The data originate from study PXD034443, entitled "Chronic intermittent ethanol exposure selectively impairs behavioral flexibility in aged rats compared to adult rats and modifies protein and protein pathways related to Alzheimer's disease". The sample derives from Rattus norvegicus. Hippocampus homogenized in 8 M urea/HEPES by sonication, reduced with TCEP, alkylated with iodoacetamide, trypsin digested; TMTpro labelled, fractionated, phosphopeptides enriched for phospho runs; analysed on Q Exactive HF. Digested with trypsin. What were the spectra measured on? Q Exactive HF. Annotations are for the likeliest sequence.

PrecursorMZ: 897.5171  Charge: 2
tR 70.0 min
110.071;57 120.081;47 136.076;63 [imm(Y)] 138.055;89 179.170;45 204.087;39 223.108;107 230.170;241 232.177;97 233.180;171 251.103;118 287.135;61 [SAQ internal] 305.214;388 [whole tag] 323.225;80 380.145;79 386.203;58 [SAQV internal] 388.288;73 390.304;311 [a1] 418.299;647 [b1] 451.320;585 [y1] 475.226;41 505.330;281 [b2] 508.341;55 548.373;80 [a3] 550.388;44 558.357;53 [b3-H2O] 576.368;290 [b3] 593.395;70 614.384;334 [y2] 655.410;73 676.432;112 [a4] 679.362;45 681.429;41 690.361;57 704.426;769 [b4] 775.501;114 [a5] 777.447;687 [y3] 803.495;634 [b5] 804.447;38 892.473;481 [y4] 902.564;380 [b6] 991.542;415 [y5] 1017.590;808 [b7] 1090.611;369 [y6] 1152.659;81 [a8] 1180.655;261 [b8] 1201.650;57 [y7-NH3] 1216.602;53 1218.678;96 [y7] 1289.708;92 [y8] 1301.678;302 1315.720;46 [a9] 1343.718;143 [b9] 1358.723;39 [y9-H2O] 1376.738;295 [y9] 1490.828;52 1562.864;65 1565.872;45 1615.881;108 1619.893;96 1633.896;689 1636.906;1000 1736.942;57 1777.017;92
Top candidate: (+304.21)-ISAQVVDYYK(+304.21), very strong
Calculated monoisotopic mass: 1793.0220 Da | Mass error: -1.3 ppm | Cleavages seen: 9 of 9 | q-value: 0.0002 | Precursor neutral mass: 1793.020 Da | Order taken from the database: none